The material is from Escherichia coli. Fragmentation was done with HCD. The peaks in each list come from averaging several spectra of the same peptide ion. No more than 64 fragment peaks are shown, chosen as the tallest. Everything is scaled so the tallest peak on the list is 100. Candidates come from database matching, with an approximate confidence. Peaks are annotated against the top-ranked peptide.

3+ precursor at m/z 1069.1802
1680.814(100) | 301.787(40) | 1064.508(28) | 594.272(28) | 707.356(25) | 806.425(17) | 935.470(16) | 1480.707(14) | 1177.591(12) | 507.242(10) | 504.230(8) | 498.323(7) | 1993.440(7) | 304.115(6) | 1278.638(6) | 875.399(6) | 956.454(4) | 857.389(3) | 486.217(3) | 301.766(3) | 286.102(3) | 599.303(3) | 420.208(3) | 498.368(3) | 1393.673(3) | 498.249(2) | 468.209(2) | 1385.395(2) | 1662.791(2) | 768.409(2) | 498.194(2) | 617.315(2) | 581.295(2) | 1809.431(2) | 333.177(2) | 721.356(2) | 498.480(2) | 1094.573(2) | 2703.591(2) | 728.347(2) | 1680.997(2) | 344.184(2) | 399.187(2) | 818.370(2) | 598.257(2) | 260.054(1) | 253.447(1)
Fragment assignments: y16 (1680.81) | y10 (1064.51) | y6 (594.27) | y7 (707.36) | y8 (806.43) | y9 (935.47) | y14 (1480.71) | y11 (1177.59) | y5 (507.24) | internal SDT (304.12) | y12 (1278.64) | internal SDT-H2O (286.10) | y4 (420.21) | y13 (1393.67) | y16-H2O (1662.79) | y3 (333.18) | internal TLE (344.18)
Best hit: EHTTEH(+79.97)LRAELKSLSDTLEEVLSSSGEK [high]
Chemical formula: C131H218N37O54P
Matched intensity: 69%
Backbone bonds with an ion: 13 of 27
Source protein: Uncharacterized protein YqjD (yqjD, P64581)
Location: 4-31
Taxon: Escherichia coli